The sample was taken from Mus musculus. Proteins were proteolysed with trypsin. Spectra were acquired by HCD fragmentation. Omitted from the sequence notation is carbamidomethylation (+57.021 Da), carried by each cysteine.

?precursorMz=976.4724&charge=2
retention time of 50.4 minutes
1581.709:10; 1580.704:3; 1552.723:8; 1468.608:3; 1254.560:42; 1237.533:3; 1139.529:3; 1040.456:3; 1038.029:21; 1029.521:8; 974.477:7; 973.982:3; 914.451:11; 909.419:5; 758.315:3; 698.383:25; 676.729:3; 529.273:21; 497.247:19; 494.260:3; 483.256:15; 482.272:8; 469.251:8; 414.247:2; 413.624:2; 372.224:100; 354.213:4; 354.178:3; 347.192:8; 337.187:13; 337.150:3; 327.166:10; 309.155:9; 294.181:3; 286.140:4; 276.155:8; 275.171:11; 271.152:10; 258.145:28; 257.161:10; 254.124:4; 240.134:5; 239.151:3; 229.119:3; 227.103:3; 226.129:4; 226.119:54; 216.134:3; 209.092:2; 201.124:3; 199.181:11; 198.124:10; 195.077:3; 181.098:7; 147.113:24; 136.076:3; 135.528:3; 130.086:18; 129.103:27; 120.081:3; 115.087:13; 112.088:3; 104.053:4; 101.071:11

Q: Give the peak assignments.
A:
y1 +K	147.113
y2 +Q	275.171
y3 +P	372.224
y6 +PTQ	698.383
b2 +RN	271.152
b4 +PE	497.247
b7 +PWE	909.419
b8 +M	1040.456
b9 +V	1139.529
b10 +D	1254.560
b13 +PTQ	1580.704
y1-H2O	129.103
y1-NH3	130.086
y2-H2O	257.161
y2-NH3	258.145
y3-H2O	354.213
y4-H2O	482.272
y4-NH3	483.256
b2-NH3	254.124
b10-NH3	1237.533
a4	469.251
a13	1552.723
internal-QP-CO	198.124
internal-PE-H2O	209.092
internal-QP	226.119
internal-PE	227.103
internal-PTQ-H2O	309.155
internal-PTQ	327.166
internal-QPQ	354.178
internal-PWEMVD	758.315
immonium Q	101.071
immonium M	104.053
immonium R-NH3	112.088

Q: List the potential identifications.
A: RNPEPWEMVDPTQPQK (high, 99%)